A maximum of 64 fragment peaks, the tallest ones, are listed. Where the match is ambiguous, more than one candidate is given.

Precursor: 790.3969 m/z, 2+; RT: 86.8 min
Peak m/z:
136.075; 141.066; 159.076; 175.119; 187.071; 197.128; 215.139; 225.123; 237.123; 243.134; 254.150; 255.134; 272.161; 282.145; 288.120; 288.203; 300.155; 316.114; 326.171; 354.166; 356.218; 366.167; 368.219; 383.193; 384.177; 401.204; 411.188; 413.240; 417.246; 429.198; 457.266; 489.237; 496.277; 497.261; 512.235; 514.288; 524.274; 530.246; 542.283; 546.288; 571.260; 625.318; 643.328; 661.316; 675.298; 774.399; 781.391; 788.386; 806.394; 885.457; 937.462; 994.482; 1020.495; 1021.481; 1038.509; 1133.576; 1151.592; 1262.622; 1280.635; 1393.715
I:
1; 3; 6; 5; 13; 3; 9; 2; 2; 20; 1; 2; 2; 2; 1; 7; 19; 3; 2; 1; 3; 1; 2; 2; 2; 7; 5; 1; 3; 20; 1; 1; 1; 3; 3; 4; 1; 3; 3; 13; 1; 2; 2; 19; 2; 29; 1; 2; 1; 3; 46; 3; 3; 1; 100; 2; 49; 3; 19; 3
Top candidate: GELEITYLDEELR
Assignment confidence: 0.99
Mods: none | Calculated mass: 1578.7777 Da | Precursor mass error: +1.0 ppm | Intensity explained: 91% | Protein: Plastid-lipid-associated protein 4 (KIW84_015819, A0A9D5BRU4) | Species: Pisum sativum | Precursor neutral mass: 1578.779 Da
Ions assigned:
m/z 136.075: immonium Y
m/z 159.076: a2
m/z 175.119: y1
m/z 187.071: b2
m/z 197.128: internal-IT-H2O
m/z 215.139: internal-IT
m/z 225.123: internal-EL-H2O
m/z 243.134: internal-EL
m/z 272.161: a3
m/z 282.145: b3-H2O
m/z 288.203: y2
m/z 300.155: b3
m/z 356.218: internal-LEI
m/z 401.204: a4
m/z 411.188: b4-H2O
m/z 417.246: y3
m/z 429.198: b4
m/z 457.266: internal-LEIT
m/z 514.288: a5
m/z 524.274: b5-H2O
m/z 542.283: b5
m/z 546.288: y4
m/z 625.318: b6-H2O
m/z 643.328: b6
m/z 661.316: y5
m/z 774.399: y6
m/z 781.391: precursor-H2O²⁺
m/z 788.386: b7-H2O
m/z 806.394: b7
m/z 937.462: y7
m/z 1020.495: y8-H2O
m/z 1021.481: y8-NH3
m/z 1038.509: y8
m/z 1133.576: y9-H2O
m/z 1151.592: y9
m/z 1262.622: y10-H2O
m/z 1280.635: y10
m/z 1393.715: y11

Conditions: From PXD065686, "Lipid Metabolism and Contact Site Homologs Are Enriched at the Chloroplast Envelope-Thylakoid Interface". Source organism: Lathyrus oleraceus. Experimental condition: material: chloroplast membrane fraction; extract: sucrose gradient membrane fraction, in-gel tryptic digest. Proteins were subjected to digestion with trypsin. The mass spectrometer used for acquisition was Orbitrap Eclipse.